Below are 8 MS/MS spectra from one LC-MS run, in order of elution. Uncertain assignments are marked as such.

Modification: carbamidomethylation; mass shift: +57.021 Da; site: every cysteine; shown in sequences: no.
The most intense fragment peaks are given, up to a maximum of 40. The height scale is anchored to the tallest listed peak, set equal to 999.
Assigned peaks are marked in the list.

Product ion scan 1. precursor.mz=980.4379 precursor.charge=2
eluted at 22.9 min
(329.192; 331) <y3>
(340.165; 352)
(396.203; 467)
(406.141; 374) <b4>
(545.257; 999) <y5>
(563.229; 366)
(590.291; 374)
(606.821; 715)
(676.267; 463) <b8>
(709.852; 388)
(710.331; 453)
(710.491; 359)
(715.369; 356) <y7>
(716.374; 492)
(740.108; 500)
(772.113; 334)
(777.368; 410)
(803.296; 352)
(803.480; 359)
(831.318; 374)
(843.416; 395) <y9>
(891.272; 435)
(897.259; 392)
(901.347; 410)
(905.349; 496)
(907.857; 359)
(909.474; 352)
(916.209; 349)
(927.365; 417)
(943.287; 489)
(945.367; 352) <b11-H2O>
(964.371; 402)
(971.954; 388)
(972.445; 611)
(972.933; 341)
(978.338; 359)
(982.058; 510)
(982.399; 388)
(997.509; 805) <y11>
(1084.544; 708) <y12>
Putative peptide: GTSCVGGGAESPGGAGLSEGPR (90%)

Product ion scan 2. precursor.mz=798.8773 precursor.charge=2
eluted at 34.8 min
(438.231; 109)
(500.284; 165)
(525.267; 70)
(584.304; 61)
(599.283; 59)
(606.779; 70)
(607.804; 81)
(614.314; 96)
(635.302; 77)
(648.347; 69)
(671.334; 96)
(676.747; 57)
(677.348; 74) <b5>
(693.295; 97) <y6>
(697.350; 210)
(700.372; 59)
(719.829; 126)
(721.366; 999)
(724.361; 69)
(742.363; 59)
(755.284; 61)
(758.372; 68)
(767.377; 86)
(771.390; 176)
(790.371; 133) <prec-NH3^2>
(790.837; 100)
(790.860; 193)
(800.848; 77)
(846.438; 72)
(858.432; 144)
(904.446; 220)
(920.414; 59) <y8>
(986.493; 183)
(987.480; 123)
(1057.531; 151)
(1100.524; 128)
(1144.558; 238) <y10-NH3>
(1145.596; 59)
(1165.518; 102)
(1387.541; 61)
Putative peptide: KFCIQQVGDMTNR (60%)

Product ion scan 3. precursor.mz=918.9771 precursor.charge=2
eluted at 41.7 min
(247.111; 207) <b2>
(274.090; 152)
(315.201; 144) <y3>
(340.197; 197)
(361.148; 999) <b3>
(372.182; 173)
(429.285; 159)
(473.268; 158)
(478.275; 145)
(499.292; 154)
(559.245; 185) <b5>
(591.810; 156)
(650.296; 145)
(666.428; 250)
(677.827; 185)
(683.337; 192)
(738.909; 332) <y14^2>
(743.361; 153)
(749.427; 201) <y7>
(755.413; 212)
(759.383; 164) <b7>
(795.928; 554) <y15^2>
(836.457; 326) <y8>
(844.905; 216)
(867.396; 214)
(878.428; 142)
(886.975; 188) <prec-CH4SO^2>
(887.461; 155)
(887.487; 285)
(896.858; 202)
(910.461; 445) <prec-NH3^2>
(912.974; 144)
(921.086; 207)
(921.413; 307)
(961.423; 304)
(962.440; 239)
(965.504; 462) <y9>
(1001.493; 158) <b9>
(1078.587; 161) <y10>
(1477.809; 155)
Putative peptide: M[Oxidation]VNPTTVLESPHSLPAK (99%)

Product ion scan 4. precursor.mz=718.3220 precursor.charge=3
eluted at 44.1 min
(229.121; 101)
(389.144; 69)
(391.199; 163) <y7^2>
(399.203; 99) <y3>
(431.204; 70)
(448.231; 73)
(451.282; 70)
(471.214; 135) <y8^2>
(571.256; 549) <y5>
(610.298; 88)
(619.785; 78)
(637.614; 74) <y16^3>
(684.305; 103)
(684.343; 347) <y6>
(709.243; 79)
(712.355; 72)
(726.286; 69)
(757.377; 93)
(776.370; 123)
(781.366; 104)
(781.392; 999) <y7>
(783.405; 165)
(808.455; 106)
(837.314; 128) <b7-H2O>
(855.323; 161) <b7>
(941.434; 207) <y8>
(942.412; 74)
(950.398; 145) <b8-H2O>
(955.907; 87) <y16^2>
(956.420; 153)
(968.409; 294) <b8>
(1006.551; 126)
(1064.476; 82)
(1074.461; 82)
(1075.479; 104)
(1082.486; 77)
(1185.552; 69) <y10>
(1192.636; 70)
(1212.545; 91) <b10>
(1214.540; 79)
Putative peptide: EICEAHDILMCPLGDHSR (90%)

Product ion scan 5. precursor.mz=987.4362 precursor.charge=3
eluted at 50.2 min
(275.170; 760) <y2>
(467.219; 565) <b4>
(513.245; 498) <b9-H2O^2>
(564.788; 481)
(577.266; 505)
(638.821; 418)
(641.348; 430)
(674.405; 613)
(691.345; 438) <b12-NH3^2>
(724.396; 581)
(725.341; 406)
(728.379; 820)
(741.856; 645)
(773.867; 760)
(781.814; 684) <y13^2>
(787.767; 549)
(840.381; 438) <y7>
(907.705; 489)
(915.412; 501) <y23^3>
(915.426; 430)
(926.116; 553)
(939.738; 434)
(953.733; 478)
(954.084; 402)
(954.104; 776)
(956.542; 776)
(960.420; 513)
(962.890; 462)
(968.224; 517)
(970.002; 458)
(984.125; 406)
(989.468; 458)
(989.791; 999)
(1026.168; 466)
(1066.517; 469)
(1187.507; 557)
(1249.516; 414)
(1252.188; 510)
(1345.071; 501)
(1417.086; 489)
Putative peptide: TDLHNEGYILELDCCSSLDHPTDQK (60%)

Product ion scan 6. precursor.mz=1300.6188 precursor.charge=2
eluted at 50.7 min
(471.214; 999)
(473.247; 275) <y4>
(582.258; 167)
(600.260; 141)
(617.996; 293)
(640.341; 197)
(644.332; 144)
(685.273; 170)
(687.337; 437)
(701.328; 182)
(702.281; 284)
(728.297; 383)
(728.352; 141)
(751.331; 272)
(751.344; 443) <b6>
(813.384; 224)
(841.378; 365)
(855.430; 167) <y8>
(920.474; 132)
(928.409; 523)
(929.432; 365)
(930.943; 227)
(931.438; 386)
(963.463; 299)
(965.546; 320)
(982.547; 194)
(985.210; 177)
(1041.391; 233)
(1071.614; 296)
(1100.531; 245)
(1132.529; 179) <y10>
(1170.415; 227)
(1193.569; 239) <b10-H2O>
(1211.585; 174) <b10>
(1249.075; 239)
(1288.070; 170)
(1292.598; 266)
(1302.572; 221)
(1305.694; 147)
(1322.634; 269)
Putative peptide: LYQAM[Oxidation]QPVYTSGIYNVGPENPSR (60%)

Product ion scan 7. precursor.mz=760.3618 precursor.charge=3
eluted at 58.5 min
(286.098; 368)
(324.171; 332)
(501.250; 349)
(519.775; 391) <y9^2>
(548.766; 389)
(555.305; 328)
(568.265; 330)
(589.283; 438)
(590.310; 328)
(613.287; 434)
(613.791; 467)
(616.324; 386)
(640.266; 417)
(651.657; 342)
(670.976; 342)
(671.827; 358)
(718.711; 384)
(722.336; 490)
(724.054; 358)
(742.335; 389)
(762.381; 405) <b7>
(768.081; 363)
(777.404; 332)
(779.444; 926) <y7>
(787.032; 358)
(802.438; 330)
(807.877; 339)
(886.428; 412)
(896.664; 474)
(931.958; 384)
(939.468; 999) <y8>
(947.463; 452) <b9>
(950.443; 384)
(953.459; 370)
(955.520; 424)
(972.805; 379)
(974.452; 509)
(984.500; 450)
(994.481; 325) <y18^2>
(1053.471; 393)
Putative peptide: QYKPSASNAFM[Oxidation]VCGVLYATR (90%)

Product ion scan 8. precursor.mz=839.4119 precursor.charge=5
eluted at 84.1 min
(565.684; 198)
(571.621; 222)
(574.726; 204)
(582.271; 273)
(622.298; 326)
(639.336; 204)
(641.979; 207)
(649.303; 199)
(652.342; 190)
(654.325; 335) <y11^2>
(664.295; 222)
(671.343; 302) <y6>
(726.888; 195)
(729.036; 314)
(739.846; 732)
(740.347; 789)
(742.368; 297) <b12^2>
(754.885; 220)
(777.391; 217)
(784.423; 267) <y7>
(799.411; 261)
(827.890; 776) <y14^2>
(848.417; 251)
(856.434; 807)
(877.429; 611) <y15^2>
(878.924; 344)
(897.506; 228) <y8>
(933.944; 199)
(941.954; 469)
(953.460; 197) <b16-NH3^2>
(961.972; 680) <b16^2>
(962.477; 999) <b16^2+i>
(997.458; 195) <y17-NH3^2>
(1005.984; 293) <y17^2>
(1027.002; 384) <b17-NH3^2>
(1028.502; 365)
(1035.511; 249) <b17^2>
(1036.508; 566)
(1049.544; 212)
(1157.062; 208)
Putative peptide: YLAHLEQLKEEELNPDFIEQVAEFCSYILSHSNVK (90%)

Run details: The specimen is from Homo sapiens. Proteomic and phosphoproteomic profiling of esophagogastric junction adenocarcinoma tumors and paired normal adjacent tissues from patients. The design supports tumor versus normal adjacent tissue comparisons and comparison of proteomic subtypes among tumors. Enzyme: trypsin. Measured on autoflex.